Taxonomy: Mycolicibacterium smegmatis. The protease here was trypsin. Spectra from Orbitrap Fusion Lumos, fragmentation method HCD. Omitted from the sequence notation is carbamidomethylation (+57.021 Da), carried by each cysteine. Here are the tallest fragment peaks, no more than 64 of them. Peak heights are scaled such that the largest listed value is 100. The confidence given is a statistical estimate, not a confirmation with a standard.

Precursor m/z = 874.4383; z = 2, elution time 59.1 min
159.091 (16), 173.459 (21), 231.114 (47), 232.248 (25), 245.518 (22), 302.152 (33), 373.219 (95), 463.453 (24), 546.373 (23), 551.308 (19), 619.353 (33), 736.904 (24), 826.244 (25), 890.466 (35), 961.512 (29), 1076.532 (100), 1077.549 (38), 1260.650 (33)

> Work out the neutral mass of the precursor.
1746.862 Da, calculated as (m/z − 1.00728) × 2.

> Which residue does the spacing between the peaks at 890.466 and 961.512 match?
Peak-to-peak difference 71.046; matches alanine (A), residue mass 71.037.

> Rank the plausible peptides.
VMAADAIDAAAEFVPTR [99%]

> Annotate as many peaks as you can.
231.114 b2; 302.152 b3; 373.219 y3; 619.353 y5; 890.466 y8; 961.512 y9; 1076.532 y10; 1260.650 y12